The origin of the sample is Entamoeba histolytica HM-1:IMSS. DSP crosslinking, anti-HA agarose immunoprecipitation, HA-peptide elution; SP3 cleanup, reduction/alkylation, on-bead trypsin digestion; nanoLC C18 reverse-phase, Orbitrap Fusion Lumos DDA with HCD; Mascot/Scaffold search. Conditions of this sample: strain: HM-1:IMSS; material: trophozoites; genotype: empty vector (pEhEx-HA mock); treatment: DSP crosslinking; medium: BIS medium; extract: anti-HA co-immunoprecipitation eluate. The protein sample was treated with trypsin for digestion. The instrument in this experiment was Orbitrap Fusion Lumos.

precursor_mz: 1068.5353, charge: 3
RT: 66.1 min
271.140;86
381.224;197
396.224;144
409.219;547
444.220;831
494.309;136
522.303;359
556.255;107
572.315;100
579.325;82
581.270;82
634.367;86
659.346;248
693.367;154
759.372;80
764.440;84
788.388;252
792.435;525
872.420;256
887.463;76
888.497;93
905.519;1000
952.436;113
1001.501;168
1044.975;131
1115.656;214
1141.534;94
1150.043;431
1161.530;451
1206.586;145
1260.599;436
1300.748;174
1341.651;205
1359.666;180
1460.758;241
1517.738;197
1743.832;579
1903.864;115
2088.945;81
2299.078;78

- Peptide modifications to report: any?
  Affirmative: carbamidomethylation on C14 and carbamidomethylation on C21.

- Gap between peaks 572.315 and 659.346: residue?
  They sit 87.031 apart, and that matches serine (S) (residue mass 87.032).

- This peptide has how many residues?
  Length: 30 residues.

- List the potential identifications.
    ASLHIGNVLPIGQC(cam)PEGTVVC(cam)NVESKPGDR | secure

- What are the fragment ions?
  444.220 = y4, 572.315 = y5, 659.346 = y6, 788.388 = y7, 887.463 = y8, 1001.501 = y9, 1161.530 = y10, 581.270 = y10^2, 1260.599 = y11, 1359.666 = y12, 1517.738 = y14, 759.372 = y14^2, 1743.832 = y16, 872.420 = y16^2, 1903.864 = y17, 952.436 = y17^2, 2088.945 = y19, 1044.975 = y19^2, 2299.078 = y21, 1150.043 = y21^2, 1206.586 = y22^2, 1341.651 = y25^2, 409.219 = b4, 522.303 = b5, 579.325 = b6, 693.367 = b7, 792.435 = b8, 905.519 = b9, 1115.656 = b11, 1300.748 = b13, 1460.758 = b14, 1141.534 = y21-NH3^2, 888.497 = b9-NH3, 381.224 = a4, 494.309 = a5, 764.440 = a8, 271.140 = GNV internal, 396.224 = PIGQ internal, 556.255 = PIGQC(cam) internal

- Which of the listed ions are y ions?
  y4, y5, y6, y7, y8, y9, y10, y11, y12, y14, y16, y17, y19, y21, y22 and y25.